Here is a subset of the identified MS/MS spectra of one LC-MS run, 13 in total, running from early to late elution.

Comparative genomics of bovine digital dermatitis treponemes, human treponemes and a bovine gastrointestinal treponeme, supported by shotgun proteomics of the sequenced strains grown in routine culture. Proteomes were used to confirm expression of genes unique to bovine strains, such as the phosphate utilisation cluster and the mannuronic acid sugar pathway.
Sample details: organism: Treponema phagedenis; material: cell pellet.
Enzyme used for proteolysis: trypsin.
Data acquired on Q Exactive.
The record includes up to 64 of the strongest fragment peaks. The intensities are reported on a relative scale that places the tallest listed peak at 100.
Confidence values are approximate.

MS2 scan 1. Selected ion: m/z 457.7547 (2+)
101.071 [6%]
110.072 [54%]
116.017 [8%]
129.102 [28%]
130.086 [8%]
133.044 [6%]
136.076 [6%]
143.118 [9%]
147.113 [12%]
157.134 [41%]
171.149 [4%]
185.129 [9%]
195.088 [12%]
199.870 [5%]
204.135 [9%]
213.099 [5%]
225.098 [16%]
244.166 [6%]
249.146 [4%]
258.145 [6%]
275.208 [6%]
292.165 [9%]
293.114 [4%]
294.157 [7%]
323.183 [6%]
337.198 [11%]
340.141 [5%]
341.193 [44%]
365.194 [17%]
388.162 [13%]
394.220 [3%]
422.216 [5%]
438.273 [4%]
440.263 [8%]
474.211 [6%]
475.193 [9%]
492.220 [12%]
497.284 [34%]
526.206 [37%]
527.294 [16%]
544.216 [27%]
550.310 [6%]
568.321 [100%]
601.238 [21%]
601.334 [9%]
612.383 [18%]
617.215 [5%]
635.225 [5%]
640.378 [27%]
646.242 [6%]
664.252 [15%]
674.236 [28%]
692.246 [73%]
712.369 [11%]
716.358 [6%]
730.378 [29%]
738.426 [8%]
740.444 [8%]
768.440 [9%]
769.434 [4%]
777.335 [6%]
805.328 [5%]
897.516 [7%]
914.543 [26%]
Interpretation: AIEYYKK, 0.90
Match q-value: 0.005 | Protein match: Transcription elongation factor GreA (greA, A0A0B7GV08) | Protein positions: 168-174 | Stretches of unproven order: A1-I2
Assignments:
157.134  a2
730.378  y5
129.102  y1-H2O
147.113  y1
712.369  y5-H2O
601.334  y4
185.129  b2
130.086  y1-NH3
136.076  immonium Y
275.208  y2
438.273  y3
Apparently also in the isolation window: HSYSC[Carbamidomethyl]GIAGVHGK (3+, m/z 458.22): y2 204.135, b2 225.098, y3 341.193, b3 388.162, y4 440.263, b4 475.193, y5 497.284, y6 568.321, b5 635.225, b6 692.246, y8 738.426, b7 805.328

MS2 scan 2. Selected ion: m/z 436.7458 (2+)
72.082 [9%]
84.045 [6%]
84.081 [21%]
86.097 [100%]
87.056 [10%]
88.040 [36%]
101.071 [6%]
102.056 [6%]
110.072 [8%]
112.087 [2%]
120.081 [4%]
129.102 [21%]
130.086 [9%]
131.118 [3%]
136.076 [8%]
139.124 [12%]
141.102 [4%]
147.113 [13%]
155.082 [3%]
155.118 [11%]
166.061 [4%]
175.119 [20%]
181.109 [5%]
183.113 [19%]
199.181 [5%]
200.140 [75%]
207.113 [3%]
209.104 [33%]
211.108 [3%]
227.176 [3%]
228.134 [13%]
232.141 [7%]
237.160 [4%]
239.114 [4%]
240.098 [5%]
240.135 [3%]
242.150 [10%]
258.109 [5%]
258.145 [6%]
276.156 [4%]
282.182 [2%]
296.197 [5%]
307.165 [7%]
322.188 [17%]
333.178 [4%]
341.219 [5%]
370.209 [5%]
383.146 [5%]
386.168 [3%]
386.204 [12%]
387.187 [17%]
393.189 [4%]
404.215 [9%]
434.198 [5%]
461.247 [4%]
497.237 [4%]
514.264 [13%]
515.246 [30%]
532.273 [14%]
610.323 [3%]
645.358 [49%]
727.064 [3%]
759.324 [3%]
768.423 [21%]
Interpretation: NLLQQEK, 0.99
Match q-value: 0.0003 | Stretches of unproven order: N1-L2
Assignments:
86.097  immonium L/I
200.140  a2
645.358  y5
515.246  y4-NH3
129.102  y1-H2O
84.081  immonium K-NH3
387.187  y3-NH3
532.273  y4
228.134  b2
147.113  y1
514.264  y4-H2O
386.204  y3-H2O
87.056  a1
242.150  int LQ
404.215  y3
130.086  y1-NH3
84.045  immonium E-H2O
258.145  y2-H2O
101.071  immonium Q
102.056  immonium E
258.109  int QE
199.181  int LL-CO
370.209  int LQQ
240.098  int QE-H2O
341.219  b3
276.156  y2
386.168  int QQE
211.108  b2-NH3
227.176  int LL

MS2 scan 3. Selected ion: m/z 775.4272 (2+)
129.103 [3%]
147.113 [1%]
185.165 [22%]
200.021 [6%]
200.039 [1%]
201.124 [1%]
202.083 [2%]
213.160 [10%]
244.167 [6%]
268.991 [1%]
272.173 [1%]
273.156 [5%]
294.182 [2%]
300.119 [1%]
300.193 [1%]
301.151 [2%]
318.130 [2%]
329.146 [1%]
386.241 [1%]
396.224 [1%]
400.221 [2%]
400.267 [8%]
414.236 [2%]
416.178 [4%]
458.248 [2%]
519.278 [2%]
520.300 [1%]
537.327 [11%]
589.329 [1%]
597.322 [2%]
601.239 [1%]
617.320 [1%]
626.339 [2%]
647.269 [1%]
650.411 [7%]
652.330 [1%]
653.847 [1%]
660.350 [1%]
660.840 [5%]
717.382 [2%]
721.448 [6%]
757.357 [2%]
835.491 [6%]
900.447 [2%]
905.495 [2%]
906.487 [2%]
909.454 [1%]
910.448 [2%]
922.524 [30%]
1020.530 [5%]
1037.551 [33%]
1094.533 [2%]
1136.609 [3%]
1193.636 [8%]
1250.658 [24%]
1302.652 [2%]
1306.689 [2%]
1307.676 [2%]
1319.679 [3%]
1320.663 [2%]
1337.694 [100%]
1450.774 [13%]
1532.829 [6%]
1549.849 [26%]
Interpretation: VLSGGVDSNALHRPK, 0.99
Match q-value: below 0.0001 | Protein match: Transcription termination factor Rho (rho, A0A0B7H1W5) | Protein positions: 389-403 | Stretches of unproven order: none
Assignments:
1337.694  y13
1037.551  y9
922.524  y8
1549.849  precursor
1250.658  y12
185.165  a2
1450.774  y14
537.327  y4
213.160  b2
400.267  y3
1193.636  y11
650.411  y5
721.448  y6
835.491  y7
244.167  y2
660.840  y13-NH3(2+)
1020.530  y9-NH3
416.178  int VDSN
129.103  y1-H2O
1136.609  y10
1319.679  y13-H2O
1306.689  b13
1320.663  y13-NH3
202.083  int SN
414.236  b5
301.151  int SGGV
597.322  y11(2+)
905.495  y8-NH3
717.382  y14-NH3(2+)
900.447  b10
519.278  y9(2+)
386.241  a5
653.847  b13(2+)
617.320  y12-NH3(2+)
520.300  y4-NH3
660.350  y13-H2O(2+)
300.193  b3
201.124  int LS
147.113  y1
396.224  b5-H2O
329.146  int GGVD

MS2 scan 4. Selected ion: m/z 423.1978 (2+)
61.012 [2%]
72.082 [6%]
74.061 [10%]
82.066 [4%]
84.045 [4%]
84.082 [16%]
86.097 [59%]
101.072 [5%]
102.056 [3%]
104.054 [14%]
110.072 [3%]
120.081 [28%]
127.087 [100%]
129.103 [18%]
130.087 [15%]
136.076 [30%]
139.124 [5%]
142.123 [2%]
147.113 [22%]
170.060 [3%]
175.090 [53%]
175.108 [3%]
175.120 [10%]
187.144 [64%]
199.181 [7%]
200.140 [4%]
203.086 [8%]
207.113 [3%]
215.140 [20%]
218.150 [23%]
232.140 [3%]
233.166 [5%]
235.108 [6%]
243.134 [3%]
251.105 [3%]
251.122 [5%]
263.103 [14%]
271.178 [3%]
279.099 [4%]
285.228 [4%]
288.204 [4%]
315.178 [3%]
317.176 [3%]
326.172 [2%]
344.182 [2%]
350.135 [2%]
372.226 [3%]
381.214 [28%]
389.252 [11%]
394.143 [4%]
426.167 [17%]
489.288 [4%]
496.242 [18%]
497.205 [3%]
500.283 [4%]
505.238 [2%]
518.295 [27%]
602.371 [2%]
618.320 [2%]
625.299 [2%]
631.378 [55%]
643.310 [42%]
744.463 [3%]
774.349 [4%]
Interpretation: AMFDYAK, 0.99
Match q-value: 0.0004 | Protein match: N-acetyltransferase domain-containing protein (FUT82_12740, A0A0B7GXI5) | Protein positions: 105-111 | Stretches of unproven order: none
Assignments:
175.090  a2
643.310  y5
136.076  immonium Y
120.081  immonium F
381.214  y3
218.150  y2
147.113  y1
129.103  y1-H2O
496.242  y4
426.167  int FDY
84.082  immonium K-NH3
130.087  y1-NH3
104.054  immonium M
203.086  b2
774.349  y6
394.143  int MFD
200.140  y2-H2O
497.205  int FDYA
350.135  int DYA
625.299  y5-H2O
Apparently also in the isolation window: TLIETIR (2+, m/z 423.26): y1 175.120, b2 215.140, y2 288.204, y3 389.252, y4 518.295, y5 631.378, y6 744.463

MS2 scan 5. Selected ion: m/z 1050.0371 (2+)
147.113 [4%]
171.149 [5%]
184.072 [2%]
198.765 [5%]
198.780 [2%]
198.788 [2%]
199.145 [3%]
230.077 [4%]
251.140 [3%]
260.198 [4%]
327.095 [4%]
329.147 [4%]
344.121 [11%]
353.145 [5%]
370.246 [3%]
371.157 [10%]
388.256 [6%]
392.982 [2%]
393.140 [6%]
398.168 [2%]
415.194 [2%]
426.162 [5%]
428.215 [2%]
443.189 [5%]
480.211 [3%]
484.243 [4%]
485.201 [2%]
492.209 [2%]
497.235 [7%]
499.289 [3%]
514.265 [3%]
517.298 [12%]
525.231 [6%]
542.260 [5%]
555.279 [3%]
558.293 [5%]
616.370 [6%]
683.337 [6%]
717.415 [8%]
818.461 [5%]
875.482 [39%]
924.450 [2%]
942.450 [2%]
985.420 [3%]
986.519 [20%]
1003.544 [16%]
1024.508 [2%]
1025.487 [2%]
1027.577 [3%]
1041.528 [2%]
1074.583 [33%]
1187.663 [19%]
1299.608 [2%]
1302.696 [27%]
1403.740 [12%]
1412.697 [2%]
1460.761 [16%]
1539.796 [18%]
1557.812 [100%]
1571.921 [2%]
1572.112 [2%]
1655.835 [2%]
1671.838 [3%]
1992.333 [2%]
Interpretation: VVDNNPGTDLAQGTTVEQLK, 0.99
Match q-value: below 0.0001 | Protein match: Factor H binding protein B domain-containing protein (FUT82_07525, A0AAE6M6S1) | Protein positions: 311-330 | Stretches of unproven order: D3-N4
Assignments:
1557.812  y15
875.482  y8
1074.583  y10
1302.696  y12
986.519  y9-NH3
1187.663  y11
1539.796  y15-H2O
1003.544  y9
1460.761  y14
517.298  y4
1403.740  y13
344.121  int DNN
371.157  int PGTD
717.415  y6
525.231  b5-NH3
616.370  y5
388.256  y3
443.189  int VDNN
171.149  a2
818.461  y7
542.260  b5
329.147  int VDN
230.077  int DN
260.198  y2
147.113  y1
484.243  int PGTDL
555.279  int PGTDLA
499.289  y4-H2O
514.265  a5
370.246  y3-H2O
199.145  b2
1041.528  precursor-NH3(2+)
1025.487  b10
942.450  y18-NH3(2+)
428.215  b4

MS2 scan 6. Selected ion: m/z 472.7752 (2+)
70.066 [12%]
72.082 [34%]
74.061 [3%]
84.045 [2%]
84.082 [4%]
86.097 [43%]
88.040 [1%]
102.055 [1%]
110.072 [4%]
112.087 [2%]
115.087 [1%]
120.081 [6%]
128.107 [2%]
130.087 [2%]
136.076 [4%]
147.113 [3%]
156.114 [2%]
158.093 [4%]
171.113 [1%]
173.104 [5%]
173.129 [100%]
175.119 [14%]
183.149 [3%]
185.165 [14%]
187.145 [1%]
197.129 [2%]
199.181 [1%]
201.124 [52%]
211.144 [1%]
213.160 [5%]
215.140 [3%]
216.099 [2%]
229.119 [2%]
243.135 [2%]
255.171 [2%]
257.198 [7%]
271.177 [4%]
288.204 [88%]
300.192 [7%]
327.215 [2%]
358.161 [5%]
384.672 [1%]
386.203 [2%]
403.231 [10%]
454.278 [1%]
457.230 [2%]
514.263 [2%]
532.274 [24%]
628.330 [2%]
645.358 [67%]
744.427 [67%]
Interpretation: SLVLEDLR, 0.99
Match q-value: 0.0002 | Protein match: Valine--tRNA ligase (valS, A0A0B7H1N8) | Protein positions: 334-341 | Stretches of unproven order: S1-L2
Assignments:
173.129  a2
288.204  y2
744.427  y6
645.358  y5
201.124  b2
86.097  immonium L/I
72.082  immonium V
532.274  y4
185.165  int LV-CO
175.119  y1
403.231  y3
300.192  b3
213.160  int LV
358.161  int LED
158.093  y1-NH3
271.177  y2-NH3
215.140  int LE-CO
386.203  y3-NH3
628.330  y5-NH3
84.045  immonium E-H2O
457.230  int VLED
243.135  int LE
514.263  y4-H2O
229.119  int DL
112.087  immonium R-NH3
88.040  immonium D
102.055  immonium E

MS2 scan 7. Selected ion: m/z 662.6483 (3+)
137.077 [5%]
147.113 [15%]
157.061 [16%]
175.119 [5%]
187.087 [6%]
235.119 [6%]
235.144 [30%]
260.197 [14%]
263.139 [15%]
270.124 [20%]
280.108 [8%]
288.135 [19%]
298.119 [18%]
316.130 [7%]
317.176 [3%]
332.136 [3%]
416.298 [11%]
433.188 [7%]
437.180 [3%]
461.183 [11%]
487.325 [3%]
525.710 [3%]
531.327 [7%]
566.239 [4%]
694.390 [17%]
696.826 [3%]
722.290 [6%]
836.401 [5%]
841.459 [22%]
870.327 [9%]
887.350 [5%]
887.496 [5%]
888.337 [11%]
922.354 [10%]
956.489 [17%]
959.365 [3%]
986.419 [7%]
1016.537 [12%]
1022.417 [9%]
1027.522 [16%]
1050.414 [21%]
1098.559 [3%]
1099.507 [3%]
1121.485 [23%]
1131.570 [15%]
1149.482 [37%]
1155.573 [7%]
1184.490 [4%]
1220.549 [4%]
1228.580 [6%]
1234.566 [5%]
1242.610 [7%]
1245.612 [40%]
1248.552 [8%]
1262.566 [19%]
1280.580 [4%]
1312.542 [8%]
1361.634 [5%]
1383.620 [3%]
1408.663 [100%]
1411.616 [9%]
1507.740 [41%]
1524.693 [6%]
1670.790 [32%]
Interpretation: EWYVYNDEERDQVLK, 0.99
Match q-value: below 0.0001 | Protein match: DNA gyrase subunit B (gyrB, A0A0B7GWD5) | Protein positions: 547-561 | Stretches of unproven order: E1-W2, E9-D11, Q12-V13
Assignments:
1408.663  y11
1507.740  y12
1245.612  y10
1670.790  y13
235.144  int YV-CO
288.135  a2
298.119  b2-H2O
147.113  y1
263.139  int YV
1131.570  y9
260.197  y2
1016.537  y8
461.183  b3-H2O
316.130  b2
1228.580  y10-NH3
887.496  y7
487.325  y4
Apparently also in the isolation window: HPDSFC[Carbamidomethyl]SGAADFYDKLR (3+, m/z 662.63): y1 175.119, b2 235.119, y3 416.298, b4 437.180, y4 531.327, y5 694.390, y6 841.459, b8 888.337, y7 956.489, b9 959.365, y8 1027.522, y9 1098.559, y10 1155.573, y11 1242.610

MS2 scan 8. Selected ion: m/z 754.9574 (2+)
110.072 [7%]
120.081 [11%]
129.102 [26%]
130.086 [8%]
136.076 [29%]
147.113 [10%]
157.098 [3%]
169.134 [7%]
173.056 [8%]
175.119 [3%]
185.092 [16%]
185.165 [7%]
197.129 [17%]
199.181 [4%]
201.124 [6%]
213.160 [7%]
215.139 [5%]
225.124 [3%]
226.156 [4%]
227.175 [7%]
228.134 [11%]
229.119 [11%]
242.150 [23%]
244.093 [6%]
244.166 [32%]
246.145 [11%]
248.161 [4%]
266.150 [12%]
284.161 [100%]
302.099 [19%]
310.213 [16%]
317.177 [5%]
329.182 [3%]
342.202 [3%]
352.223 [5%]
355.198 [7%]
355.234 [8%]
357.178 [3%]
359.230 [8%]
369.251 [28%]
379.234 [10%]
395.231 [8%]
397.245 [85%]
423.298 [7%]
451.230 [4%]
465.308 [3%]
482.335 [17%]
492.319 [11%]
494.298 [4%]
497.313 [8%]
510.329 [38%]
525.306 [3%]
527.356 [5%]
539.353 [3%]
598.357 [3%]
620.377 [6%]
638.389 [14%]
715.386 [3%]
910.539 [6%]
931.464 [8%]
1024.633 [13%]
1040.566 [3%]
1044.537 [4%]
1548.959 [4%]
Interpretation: KNEILQLAILEPK, 0.90
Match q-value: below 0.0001 | Protein match: Component of SufBCD complex, ATP-binding component of ABC superfamily (sufC, A0A0B7GTI4) | Protein positions: 152-164 | Stretches of unproven order: K1-I4, Q6-A8, I9-E11
Assignments:
244.166  y2
129.102  y1-H2O
1024.633  y9
147.113  y1
130.086  y1-NH3
355.198  y3-H2O
910.539  b8
226.156  y2-H2O
598.357  b5

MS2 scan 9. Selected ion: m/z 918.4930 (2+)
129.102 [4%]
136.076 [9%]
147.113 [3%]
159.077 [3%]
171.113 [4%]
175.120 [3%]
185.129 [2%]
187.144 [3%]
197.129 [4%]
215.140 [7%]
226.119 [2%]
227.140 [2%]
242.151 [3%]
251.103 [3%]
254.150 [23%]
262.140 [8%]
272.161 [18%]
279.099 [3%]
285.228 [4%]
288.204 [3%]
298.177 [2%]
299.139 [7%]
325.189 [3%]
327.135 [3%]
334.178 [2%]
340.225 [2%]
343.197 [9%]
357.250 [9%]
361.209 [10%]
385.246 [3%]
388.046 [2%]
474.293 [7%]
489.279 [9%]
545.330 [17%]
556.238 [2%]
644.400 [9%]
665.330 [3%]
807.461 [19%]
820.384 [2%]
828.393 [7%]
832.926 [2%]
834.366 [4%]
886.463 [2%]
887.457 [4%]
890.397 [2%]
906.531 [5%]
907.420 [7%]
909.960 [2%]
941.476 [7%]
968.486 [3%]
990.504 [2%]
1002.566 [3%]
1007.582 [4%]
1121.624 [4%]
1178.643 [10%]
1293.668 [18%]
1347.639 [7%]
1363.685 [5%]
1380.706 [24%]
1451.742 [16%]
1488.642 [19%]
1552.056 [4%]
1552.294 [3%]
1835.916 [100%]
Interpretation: ITGLASDGNTVYVAIVDK, 0.99
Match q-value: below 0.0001 | Stretches of unproven order: I1-T2
Assignments:
1380.706  y13
254.150  b3-H2O
807.461  y7
272.161  b3
1293.668  y12
545.330  y5
1451.742  y14
361.209  y3
1178.643  y11
343.197  y3-H2O
357.250  a4
644.400  y6
136.076  immonium Y
262.140  y2
474.293  y4
215.140  b2
906.531  y8
1363.685  y13-NH3
1007.582  y9
129.102  y1-H2O
171.113  int GL
197.129  b2-H2O
1121.624  y10
147.113  y1
187.144  a2
242.151  int GLA
385.246  b4
159.077  int TG
185.129  int LA
334.178  int YVA

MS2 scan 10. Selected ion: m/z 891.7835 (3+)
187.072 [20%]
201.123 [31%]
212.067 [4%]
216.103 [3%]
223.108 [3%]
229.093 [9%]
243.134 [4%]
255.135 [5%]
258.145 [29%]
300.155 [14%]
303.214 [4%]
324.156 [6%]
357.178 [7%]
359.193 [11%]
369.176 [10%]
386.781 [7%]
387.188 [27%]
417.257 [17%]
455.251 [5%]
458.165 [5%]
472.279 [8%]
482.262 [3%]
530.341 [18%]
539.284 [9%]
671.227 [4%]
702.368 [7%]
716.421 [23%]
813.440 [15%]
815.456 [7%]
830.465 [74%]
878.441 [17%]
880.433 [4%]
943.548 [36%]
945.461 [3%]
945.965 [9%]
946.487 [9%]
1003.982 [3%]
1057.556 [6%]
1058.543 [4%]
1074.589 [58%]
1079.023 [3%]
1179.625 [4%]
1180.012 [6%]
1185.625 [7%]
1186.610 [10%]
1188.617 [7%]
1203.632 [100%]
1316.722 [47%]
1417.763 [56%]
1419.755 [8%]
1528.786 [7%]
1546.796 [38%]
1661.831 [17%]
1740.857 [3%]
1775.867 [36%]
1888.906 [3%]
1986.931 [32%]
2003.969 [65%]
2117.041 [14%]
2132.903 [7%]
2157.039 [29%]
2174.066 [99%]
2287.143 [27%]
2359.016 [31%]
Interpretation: SLGEIGINNNDETIEMINWINRK, 0.99
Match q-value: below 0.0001 | Protein match: HEAT repeat domain-containing protein (FUT82_09015, A0A0B7GSG4) | Protein positions: 156-178 | Stretches of unproven order: S1-L2, R22-K23
Assignments:
1203.632  y9
2174.066  y18
830.465  y6
2003.969  y16
1074.589  y8
1417.763  y11
1316.722  y10
1546.796  y12
1775.867  y14
943.548  y7
1986.931  y16-NH3
201.123  b2
2157.039  y18-NH3
258.145  b3
2287.143  y19
387.188  b4
716.421  y5
187.072  int GE
530.341  y4
417.257  y3
1661.831  y13
813.440  y6-NH3
2117.041  y17
300.155  int LGE
359.193  a4
1186.610  y9-NH3
369.176  b4-H2O
229.093  int NN
539.284  b6-H2O
472.279  y7(2+)
357.178  int GEIG
1528.786  y12-H2O
1185.625  y9-H2O
1057.556  y8-NH3
458.165  int NNND
243.134  int EI
303.214  y2
945.461  y15(2+)
1079.023  y18-NH3(2+)
482.262  b5-H2O

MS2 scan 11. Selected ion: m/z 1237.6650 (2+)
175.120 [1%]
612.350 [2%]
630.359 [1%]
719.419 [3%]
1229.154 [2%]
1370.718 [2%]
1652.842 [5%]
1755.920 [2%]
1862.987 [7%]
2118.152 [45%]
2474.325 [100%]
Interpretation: IQDVRPIPNAPYYVEGIFNLR, 0.90
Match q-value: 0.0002 | Protein match: Chemotaxis protein CheW (cheW, A0A0B7GQA5) | Protein positions: 33-53 | Stretches of unproven order: I1-D3, V4-R5, P6-I7, P8-A10, P11-E15, G16-L20
Assignments:
2474.325  precursor
2118.152  y18
1862.987  y16
1652.842  y14
719.419  y6
1755.920  b15
1370.718  y11
612.350  b5
1229.154  precursor-NH3(2+)
175.120  y1

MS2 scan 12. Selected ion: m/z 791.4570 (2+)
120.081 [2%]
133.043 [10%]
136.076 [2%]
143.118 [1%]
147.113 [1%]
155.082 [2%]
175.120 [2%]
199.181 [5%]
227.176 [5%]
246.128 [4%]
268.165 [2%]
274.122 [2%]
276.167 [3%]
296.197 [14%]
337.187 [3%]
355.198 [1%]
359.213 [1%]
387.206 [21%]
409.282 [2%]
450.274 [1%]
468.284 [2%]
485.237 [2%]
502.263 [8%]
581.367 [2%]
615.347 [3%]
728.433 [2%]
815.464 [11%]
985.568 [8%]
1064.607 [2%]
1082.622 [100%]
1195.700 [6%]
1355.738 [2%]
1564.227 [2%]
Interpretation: LLC[Carbamidomethyl]IPGISIIPETR, 0.99
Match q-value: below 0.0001 | Protein match: Aminotransferase, class V (FUT82_01050, A0A0B7GYU1) | Protein positions: 275-288 | Stretches of unproven order: G6-I7, P11-E12
Assignments:
1082.622  y10
387.206  b3
815.464  y7
133.043  immonium C(cam)
502.263  y4
985.568  y9
1195.700  y11
227.176  b2
199.181  a2
246.128  int LC[Carbamidomethyl]-CO
276.167  y2
615.347  y5
274.122  int LC[Carbamidomethyl]
1064.607  y10-H2O
485.237  y4-NH3
468.284  int PGISI
1355.738  y12
728.433  y6
268.165  int IPG
175.120  y1
155.082  int PG
581.367  int PGISII
359.213  a3
355.198  int PGIS

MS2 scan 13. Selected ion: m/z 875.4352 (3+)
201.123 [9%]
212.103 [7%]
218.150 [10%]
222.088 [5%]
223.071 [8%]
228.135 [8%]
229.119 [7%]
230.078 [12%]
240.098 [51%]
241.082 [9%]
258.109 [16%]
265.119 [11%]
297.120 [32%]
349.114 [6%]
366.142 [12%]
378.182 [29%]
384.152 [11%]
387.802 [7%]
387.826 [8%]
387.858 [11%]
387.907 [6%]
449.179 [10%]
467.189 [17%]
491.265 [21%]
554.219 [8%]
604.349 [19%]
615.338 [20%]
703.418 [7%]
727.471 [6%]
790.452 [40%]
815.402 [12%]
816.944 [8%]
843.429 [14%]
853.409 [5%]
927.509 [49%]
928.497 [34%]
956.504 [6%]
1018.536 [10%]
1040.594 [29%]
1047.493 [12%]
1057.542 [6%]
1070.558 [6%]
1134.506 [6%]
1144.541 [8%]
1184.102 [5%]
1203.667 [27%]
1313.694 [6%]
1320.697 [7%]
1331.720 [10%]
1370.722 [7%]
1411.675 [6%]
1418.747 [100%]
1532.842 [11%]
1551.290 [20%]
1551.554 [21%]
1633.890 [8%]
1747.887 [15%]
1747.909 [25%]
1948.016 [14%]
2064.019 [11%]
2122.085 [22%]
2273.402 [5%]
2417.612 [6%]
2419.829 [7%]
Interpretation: EQGSTSSTVDTISQYLHSVLLC[Carbamidomethyl]AK, 0.99
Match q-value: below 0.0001 | Stretches of unproven order: E1-Q2, G3-T5, T8-V9, T11-I12, A23-K24
Assignments:
1418.747  y12
240.098  b2-H2O
927.509  y8
790.452  y7
297.120  b3-H2O
1040.594  y9
378.182  y3
1203.667  y10
1747.909  y15
2122.085  y19
491.265  y4
604.349  y5
258.109  b2
1948.016  y17
384.152  b4-H2O
1331.720  y11
218.150  y2
201.123  y2-NH3
241.082  b2-NH3
816.944  y14(2+)
703.418  y6
1313.694  y11-H2O
1184.102  y22(2+)